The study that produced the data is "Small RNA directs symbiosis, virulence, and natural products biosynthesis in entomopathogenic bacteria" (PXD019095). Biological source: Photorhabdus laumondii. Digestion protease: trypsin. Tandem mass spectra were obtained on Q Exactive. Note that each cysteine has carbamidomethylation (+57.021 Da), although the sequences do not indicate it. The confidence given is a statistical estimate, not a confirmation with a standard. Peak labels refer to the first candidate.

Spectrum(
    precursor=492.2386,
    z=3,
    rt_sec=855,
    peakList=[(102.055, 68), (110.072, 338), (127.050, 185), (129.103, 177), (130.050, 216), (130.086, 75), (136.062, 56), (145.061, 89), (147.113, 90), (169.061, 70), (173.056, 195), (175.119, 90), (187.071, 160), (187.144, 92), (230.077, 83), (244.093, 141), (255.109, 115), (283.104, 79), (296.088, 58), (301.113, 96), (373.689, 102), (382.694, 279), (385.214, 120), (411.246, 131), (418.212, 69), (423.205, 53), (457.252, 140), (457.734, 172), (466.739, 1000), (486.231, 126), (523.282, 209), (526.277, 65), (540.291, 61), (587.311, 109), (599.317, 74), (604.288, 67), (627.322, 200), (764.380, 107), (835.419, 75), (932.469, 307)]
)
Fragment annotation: 175.119 is y1 +R, 411.246 is y3 +HV, 526.277 is y4 +D, 627.322 is y5 +T, 764.380 is y6 +H, 382.694 is y6²⁺, 835.419 is y7 +A, 418.212 is y7²⁺, 932.469 is y8 +P, 466.739 is y8²⁺, 523.282 is y9²⁺ +I, 587.311 is y11²⁺ +GA, 187.071 is b2 +Q(+0.98)G, 373.689 is y6-H2O²⁺, 457.734 is y8-H2O²⁺, 169.061 is b2-H2O, 102.055 is a1, 486.231 is precursor-H2O³⁺, 145.061 is int(GD-CO), 173.056 is int(GD), 230.077 is int(GDG), 244.093 is int(DGA), 301.113 is int(GDGA), 110.072 is Imm-H
Proposed sequence: Q(+0.98)GDGAIPAHTDHVR (0.40); another sequence or form (0.60)
Measured neutral mass: 1473.694 Da